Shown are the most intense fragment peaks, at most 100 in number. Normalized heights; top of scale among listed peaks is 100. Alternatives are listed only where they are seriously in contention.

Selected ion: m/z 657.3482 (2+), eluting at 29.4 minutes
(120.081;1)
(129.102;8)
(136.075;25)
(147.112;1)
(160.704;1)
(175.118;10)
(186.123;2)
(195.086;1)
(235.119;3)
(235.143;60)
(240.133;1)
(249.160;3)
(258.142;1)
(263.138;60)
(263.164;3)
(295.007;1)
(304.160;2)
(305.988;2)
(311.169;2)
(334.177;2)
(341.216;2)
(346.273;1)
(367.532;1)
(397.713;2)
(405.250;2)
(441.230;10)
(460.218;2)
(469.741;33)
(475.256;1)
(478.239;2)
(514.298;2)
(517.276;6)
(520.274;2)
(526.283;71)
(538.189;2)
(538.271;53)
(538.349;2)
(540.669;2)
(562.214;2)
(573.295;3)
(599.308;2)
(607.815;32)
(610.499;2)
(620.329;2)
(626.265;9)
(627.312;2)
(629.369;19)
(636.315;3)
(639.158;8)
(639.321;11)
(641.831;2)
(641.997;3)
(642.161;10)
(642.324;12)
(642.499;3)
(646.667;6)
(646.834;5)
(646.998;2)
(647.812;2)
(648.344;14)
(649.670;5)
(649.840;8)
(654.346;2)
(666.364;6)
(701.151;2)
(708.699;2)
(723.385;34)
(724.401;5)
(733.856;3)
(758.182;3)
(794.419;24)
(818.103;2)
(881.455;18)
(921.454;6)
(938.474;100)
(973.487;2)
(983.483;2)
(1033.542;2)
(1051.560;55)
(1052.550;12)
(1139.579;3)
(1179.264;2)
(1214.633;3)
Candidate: VYIGSAGKPHER
Match confidence: confident
Modifications: none | Calculated mass: 1312.6888 Da | Precursor error: -5.3 ppm | Explained intensity: 75% | Backbone bonds with an ion: 10 of 11
What each peak is: [(136.075, "imm Y"), (175.118, "y1"), (186.123, "int. GK"), (235.119, "int. PH"), (235.143, "a2"), (240.133, "int. IGS-H2O"), (258.142, "int. IGS"), (263.138, "b2"), (304.160, "y2"), (334.177, "int. YIG"), (397.713, "y7++"), (441.230, "y8++"), (469.741, "y9++"), (517.276, "y10-H2O++"), (520.274, "b5"), (526.283, "y10++"), (538.271, "y4"), (573.295, "b6-H2O"), (607.815, "y11++"), (666.364, "y5"), (723.385, "y6"), (794.419, "y7"), (881.455, "y8"), (921.454, "y9-NH3"), (938.474, "y9"), (1033.542, "y10-H2O"), (1051.560, "y10"), (1139.579, "b11"), (1214.633, "y11")]

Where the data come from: The biological material was derived from Homo sapiens. Method used for fragmentation: HCD.